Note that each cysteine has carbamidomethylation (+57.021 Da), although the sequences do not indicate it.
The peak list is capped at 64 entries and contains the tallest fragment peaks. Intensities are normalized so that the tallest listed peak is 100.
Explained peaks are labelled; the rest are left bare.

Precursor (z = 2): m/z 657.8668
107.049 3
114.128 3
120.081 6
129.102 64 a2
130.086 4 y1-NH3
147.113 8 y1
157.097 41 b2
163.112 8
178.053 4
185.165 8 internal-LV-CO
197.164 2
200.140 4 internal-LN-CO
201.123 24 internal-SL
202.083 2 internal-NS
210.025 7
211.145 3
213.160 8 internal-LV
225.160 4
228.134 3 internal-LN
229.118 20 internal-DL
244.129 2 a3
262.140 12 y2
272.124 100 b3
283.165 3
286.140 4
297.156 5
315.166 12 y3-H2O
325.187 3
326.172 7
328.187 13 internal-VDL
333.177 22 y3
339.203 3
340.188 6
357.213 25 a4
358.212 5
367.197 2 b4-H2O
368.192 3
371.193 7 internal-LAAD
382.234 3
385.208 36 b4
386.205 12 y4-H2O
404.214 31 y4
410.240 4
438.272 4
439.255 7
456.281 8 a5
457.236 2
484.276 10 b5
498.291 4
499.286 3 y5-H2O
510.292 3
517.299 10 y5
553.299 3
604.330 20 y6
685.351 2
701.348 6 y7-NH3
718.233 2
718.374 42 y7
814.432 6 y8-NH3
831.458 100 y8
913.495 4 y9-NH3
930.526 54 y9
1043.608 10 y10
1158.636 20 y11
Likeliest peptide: GVDLVLNSLAADK (confident, 99%)
Modifications: none
Molecular formula: C57H99N15O20
Calculated mass: 1313.7191 Da
Precursor mass error: -0.0 ppm

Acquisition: Proteolysis: trypsin. Acquisition details: instrument Q Exactive, fragmentation HCD.